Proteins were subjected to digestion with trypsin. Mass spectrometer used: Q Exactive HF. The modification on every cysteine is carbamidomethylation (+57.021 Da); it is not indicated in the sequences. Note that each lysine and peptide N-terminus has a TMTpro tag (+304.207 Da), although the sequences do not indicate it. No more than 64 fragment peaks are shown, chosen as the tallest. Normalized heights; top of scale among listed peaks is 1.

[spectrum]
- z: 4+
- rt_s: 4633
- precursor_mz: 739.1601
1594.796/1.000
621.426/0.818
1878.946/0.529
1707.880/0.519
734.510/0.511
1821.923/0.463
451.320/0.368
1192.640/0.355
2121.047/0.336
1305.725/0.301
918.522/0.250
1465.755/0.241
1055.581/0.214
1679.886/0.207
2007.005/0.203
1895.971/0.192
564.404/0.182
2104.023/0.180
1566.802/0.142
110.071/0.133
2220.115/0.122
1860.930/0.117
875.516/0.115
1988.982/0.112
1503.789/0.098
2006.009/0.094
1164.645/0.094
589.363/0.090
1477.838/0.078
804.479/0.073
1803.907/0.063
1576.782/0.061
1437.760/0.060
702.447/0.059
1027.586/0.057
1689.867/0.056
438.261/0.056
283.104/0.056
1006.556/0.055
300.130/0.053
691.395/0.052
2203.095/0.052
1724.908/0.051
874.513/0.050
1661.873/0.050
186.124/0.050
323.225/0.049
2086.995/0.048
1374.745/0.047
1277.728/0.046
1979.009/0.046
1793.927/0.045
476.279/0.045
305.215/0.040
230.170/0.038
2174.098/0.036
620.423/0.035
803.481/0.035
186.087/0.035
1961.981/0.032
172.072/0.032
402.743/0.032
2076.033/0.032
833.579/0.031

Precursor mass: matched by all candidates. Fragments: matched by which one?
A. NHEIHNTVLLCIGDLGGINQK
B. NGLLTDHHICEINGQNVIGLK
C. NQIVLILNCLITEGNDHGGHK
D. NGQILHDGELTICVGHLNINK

B, which is NGLLTDHHICEINGQNVIGLK. Matched b and y ions stand at 1 for A, 20 for B, 1 for C and 2 for D.

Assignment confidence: 0.99
Fragment matches: 110.07 is H immonium; 172.07 is int. NG; 186.09 is int. GQ; 300.13 is int. NGQ; 305.22 is cleaved tag; 451.32 is y(1); 476.28 is b(2); 564.40 is y(2); 589.36 is b(3); 621.43 is y(3); 702.45 is b(4); 734.51 is y(4); 833.58 is y(5); 918.52 is b(6); 1027.59 is a(7); 1055.58 is b(7); 1164.65 is a(8); 1192.64 is b(8); 1277.73 is a(9); 1305.73 is b(9); 1437.76 is a(10); 1465.76 is b(10); 1566.80 is a(11); 1576.78 is b(11)-H2O; 1594.80 is b(11); 1679.89 is a(12); 1689.87 is b(12)-H2O; 1707.88 is b(12); 1793.93 is a(13); 1803.91 is b(13)-H2O; 1821.92 is b(13); 1860.93 is b(14)-H2O; 1878.95 is b(14); 1979.01 is a(15); 1988.98 is b(15)-H2O; 2007.01 is b(15); 2104.02 is b(16)-NH3; 2121.05 is b(16); 2203.10 is b(17)-NH3; 2220.12 is b(17)